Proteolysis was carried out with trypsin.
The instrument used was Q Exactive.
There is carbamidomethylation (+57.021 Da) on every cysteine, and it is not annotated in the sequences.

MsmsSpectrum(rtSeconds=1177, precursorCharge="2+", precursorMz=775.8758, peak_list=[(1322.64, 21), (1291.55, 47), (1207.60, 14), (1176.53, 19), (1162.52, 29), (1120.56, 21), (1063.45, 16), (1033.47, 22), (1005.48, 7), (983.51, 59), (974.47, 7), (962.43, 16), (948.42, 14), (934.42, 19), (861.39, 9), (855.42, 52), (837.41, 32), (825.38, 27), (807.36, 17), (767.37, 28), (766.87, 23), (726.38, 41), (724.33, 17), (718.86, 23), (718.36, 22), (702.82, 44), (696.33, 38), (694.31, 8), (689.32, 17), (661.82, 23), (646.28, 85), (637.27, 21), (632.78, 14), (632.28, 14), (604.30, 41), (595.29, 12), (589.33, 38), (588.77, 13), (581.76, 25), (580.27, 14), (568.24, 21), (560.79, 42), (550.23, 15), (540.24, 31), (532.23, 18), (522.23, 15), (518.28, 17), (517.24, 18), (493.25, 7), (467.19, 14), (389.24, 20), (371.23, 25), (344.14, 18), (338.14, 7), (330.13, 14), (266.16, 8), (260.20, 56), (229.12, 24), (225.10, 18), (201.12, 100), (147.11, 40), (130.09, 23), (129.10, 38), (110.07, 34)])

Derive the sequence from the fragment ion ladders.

With a charge of 2+, the precursor at m/z 775.8758 amounts to 1549.737 Da as a neutral molecule.

The y ions, taken from the C-terminus, build up from water plus a proton (19.018):
y1 147.11: +128.09 = K
y2 260.20: +113.09 = L/I
y3 389.24: +129.04 = E
y4 518.28: +129.04 = E
y5 589.33: +71.05 = A
y6 726.38: +137.05 = H
y7 855.42: +129.04 = E
y8 983.51: +128.09 = K
y9 1120.56: +137.05 = H
y10 1207.60: +87.04 = S
y11 1322.64: +115.04 = D
What remains between the final y ion and the whole peptide (MH+)? 228.10 = tentatively D + L/I, or E + V, or M + P, or N + N, order unknown

b series, read from the N-terminus, starting from a proton (1.007):
b2 229.12: +228.11 = tentatively D + L/I, or E + V, or M + P, order unknown
b3 344.14: +115.02 = D
b5 568.24: +224.10 = tentatively H + S, order unknown
b6 696.33: +128.09 = K
b7 825.38: +129.05 = E
b8 962.43: +137.05 = H
b9 1033.47: +71.04 = A
b10 1162.52: +129.05 = E
b11 1291.55: +129.03 = E
From the last b ion up to MH+ less water: 241.18 = tentatively K + L/I, order unknown

From these steps alone: [gap 228.11]DSHKEHAEELK. L stands for leucine or isoleucine, which have the same mass.

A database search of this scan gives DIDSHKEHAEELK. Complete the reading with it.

DI accounts for the 228.11 gap (calc. 228.111).
Its calculated mass is 1549.737 Da, and the precursor gives 1549.737.

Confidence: 0.99
Fragment matches: 201.12 a2 | 646.28 b11++ | 983.51 y8 | 260.20 y2 | 855.42 y7 | 1291.55 b11 | 702.82 b12++ | 560.79 y9++ | 604.30 y10++ | 726.38 y6 | 147.11 y1 | 589.33 y5 | 696.33 b6 | 129.10 y1-H2O | 110.07 H immonium | 837.41 y7-H2O | 540.24 a5 | 1162.52 b10 | 767.37 precursor-NH3++ | 825.38 b7 | 371.23 y3-H2O | 581.76 b10++ | 229.12 b2 | 718.86 y12++ isotope | 766.87 precursor-H2O++ | 130.09 y1-NH3 | 661.82 y11++ | 718.36 y12++ | 1033.47 b9 | 1322.64 y11 | 568.24 b5 | 637.27 b11-H2O++ | 1120.56 y9 | 389.24 y3 | 225.10 int(SH) | 344.14 b3 | 517.24 b9++ | 807.36 b7-H2O | 518.28 y4 | 962.43 b8 | 550.23 b5-H2O | 467.19 int(EHAE) | 330.13 int(AEE) | 1207.60 y10 | 266.16 int(HK) | 694.31 b12-NH3++ | 338.14 int(EHA) | 1005.48 a9